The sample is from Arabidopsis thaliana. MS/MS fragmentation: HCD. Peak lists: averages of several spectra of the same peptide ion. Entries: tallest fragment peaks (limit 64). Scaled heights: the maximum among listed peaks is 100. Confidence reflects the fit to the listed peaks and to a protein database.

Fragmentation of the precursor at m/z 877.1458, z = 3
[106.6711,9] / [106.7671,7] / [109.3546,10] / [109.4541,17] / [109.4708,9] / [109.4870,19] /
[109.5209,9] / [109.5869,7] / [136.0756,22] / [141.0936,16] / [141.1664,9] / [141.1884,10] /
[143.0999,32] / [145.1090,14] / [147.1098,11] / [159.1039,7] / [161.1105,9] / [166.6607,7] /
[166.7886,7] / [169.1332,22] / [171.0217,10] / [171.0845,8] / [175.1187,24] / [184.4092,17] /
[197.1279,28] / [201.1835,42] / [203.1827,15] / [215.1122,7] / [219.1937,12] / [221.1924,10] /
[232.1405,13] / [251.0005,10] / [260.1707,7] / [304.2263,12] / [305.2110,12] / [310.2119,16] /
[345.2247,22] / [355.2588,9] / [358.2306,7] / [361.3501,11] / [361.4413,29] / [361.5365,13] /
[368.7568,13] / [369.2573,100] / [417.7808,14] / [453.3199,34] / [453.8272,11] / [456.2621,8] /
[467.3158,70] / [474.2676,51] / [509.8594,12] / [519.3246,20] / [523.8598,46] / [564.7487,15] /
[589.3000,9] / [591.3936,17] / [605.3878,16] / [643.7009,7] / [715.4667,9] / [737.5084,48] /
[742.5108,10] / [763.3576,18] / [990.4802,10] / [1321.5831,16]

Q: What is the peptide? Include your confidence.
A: [iTRAQ8plex]-K[iTRAQ8plex]PVLYVGGGC[Carbamidomethyl]LNSSDELGR, probability 0.99

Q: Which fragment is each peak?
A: 136.0756 [imm Y]; 169.1332 [PV-28 internal]; 175.1187 [y1]; 197.1279 [PV internal]; 215.1122 [y2-17]; 232.1405 [y2]; 305.2110 [intact tag]; 310.2119 [PVL internal]; 345.2247 [y3]; 369.2573 [b1^2]; 417.7808 [b2^2]; 456.2621 [y4-18]; 467.3158 [b3^2]; 474.2676 [y4]; 523.8598 [b4^2]; 589.3000 [y5]; 605.3878 [b5^2]; 737.5084 [b1]; 763.3576 [y7]; 990.4802 [y9]; 1321.5831 [y13]

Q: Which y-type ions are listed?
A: y1, y2, y3, y4, y5, y7, y9 and y13.

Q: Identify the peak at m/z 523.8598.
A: That's b4^2 at m/z 523.8598, in other words the first 4 residues (KPVL), charge 2+.

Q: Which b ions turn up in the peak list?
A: b1, b2, b3, b4 and b5.